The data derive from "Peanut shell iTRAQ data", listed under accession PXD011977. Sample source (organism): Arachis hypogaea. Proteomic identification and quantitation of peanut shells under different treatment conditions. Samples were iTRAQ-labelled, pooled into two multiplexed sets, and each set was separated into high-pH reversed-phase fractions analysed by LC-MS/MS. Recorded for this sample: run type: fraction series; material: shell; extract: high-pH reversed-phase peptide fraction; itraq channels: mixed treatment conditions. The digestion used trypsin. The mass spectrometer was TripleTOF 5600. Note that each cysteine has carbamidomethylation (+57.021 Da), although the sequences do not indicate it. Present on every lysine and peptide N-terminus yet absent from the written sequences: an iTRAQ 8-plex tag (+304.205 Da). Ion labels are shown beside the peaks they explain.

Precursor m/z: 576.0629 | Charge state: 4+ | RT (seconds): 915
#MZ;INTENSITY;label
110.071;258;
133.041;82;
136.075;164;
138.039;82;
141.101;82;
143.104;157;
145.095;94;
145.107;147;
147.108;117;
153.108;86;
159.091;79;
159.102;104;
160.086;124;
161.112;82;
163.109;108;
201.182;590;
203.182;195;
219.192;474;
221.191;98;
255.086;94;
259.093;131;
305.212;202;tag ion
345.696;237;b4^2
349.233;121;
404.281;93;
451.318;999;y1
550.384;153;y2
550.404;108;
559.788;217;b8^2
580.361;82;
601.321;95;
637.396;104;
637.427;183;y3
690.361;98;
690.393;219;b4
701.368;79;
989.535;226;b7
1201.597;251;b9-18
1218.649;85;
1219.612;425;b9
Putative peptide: GRGN(deam)GIEETICTASVK
Estimated probability: 85%
Molecular formula: C82[13C]14H165N27[15N]2O33S | Calculated mass: 2300.2256 Da | Precursor error: -1.3 ppm | Intensity explained: 43% | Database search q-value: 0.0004